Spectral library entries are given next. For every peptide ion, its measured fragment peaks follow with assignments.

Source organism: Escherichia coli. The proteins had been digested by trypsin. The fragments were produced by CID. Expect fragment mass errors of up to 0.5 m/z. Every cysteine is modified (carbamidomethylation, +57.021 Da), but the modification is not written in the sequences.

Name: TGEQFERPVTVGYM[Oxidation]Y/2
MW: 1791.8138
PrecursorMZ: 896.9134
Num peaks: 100
329.06 136 y2
368.07 66
492.11 43 y3
531.04 35 y4-H2O
549.08 231 y4
550.05 75 y4 M+1
568.24 30
648.12 151 y5
649.16 30 y5 M+1
672.92 31
692.13 63 b6
705.80 36
718.48 51
720.44 29
726.97 36
732.64 42
733.49 36
744.74 88
749.24 350 y6
750.22 78 y6 M+1
751.24 31
753.38 41
765.51 42
773.91 33
775.32 43
777.23 31
782.05 49
782.99 93
783.88 46
786.65 29
792.95 37
797.51 147
799.35 32
803.40 34
806.46 398 b14++
815.17 111
816.95 36
819.26 33
820.99 224
822.05 31
832.24 40
833.39 45
834.41 42
837.50 39
843.47 57
846.45 77
847.24 45
848.31 320 y7
849.32 102 y7 M+1
851.05 33
852.98 41
858.64 54
860.43 58
861.17 35
864.99 203
866.00 136
867.01 45
868.18 60
869.18 56
874.85 51
876.07 37
877.15 43
878.34 124
879.05 205
880.00 35
887.97 211 precursor-H2O++
889.30 33
934.34 38
945.30 254 y8 or b8
946.37 78
995.38 31
997.20 36
1003.51 30
1004.54 34
1044.39 559 b9
1045.38 161 b9 M+1
1060.57 29
1061.55 75
1062.58 39
1096.66 32
1097.45 40
1101.44 142 y9
1102.42 61 y9 M+1
1124.32 54
1127.51 44 b10-H2O
1131.56 46
1145.40 170 b10
1146.44 102 b10 M+1
1174.14 59
1175.04 59
1230.69 239
1231.54 163
1244.47 999 b11
1245.49 348 b11 M+1
1246.77 39
1301.46 49 b12
1302.40 34 b12 M+1
1377.41 49
1464.51 231 b13
1465.54 90 b13 M+1
Conf.: 99%

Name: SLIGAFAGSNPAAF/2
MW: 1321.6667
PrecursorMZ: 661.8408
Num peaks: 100
237.02 52 y2
314.15 82 b3
340.44 55
354.98 50
355.91 83
389.00 52
405.09 162 y4
424.18 117 b5-H2O
442.21 282 b5
481.27 72
491.87 64
492.93 77
498.10 69
507.91 115
508.88 103
509.92 180
513.20 49
516.99 50
519.16 83 y5
526.06 84
530.06 56
538.09 49
543.83 331
556.21 50
557.94 82
559.92 69
562.23 57
570.02 119
571.08 155
574.48 62
575.97 52
576.87 53
579.25 999
580.08 67
580.95 60
585.91 106
587.10 48
588.33 65
589.25 189 b6
590.13 58 b6 M+1
595.65 94
599.79 55
602.73 50
604.49 81
608.49 48
610.07 58
615.41 68
616.16 75
617.16 66
618.05 193
623.54 47
624.63 135
625.99 112
626.98 143
628.01 53
629.04 72
630.15 73
632.08 92
633.89 62
635.27 50
637.51 51
638.74 77
639.51 92
640.37 150
641.07 48
642.20 128 b7-H2O
643.21 206
643.94 842
644.95 340
646.32 90
647.17 96
648.11 55
649.30 58
650.30 160
652.88 731 precursor-H2O++
655.73 73
670.51 56
679.66 71
716.23 166 y8-H2O
717.11 45
734.25 195 y8
735.15 53 y8 M+1
779.24 49
785.22 48
791.36 47
804.24 94 b9
878.80 55
881.29 483 y9
882.35 150 y9 M+1
898.36 61
900.27 62 b10-H2O
918.33 220 b10
919.31 75 b10 M+1
1009.32 155 y11
1010.35 96 y11 M+1
1086.42 218 b12
1087.36 66 b12 M+1
1108.51 94
1157.38 271 b13
1158.36 83 b13 M+1
Conf.: 99%